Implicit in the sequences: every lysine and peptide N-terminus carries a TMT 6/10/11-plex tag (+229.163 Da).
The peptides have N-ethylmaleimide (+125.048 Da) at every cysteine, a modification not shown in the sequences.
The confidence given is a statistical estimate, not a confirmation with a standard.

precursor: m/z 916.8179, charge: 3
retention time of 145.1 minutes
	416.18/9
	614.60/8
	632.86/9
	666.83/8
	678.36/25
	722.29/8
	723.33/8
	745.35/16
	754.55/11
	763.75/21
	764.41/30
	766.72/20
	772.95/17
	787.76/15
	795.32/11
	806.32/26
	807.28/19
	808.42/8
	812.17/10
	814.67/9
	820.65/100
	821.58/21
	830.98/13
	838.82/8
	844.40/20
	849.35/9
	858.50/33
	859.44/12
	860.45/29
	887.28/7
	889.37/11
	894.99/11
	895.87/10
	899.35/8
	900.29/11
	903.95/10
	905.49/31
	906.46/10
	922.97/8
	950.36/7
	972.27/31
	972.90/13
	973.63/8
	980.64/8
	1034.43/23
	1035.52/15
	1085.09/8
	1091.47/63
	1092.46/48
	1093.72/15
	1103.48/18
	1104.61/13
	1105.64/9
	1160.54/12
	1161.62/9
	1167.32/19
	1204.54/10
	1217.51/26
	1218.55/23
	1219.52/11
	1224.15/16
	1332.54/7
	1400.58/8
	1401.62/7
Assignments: 416.18 -> y3, 678.36 -> y5, 806.32 -> y6, 905.49 -> y7, 1034.43 -> y8, 1091.47 -> y9, 1204.54 -> y10, 795.32 -> y14++, 889.37 -> y16++, 745.35 -> b5, 1103.48 -> b8, 1160.54 -> b9, 1217.51 -> b10, 722.29 -> b12++, 772.95 -> b13++, 972.27 -> b17++, 1093.72 -> b19++, 1167.32 -> b20++, 887.28 -> y7-H2O, 820.65 -> b14-H2O++, 906.46 -> y7 M+1, 1035.52 -> y8 M+1, 1092.46 -> y9 M+1, 1104.61 -> b8 M+1, 1161.62 -> b9 M+1, 1218.55 -> b10 M+1
Sequence: TGILMLNMGGPETLGEVQDFLQR
How sure: 0.99
Close rivals: n/a
PTMs: only the fixed ones
Chemical formula: C117[13C]4H199N30[15N]O37S2
Calculated monoisotopic mass: 2747.4189 Da
Matched intensity: 55%
Bond coverage: 14 of 22
Protein match: Ferrochelatase, mitochondrial (Fech, P22315)
Organism: Mus musculus
Observed mass: 2747.432 Da

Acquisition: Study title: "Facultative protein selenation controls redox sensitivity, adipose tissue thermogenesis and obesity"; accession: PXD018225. The analysed material came from Mus musculus. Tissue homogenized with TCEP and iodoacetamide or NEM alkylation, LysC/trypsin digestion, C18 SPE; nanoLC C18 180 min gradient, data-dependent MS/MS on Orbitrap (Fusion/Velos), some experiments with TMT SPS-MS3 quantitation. The digesting enzyme was trypsin. Measured on LTQ Orbitrap Velos (CID). Low-resolution MS/MS; allow 0.5 m/z on fragment masses.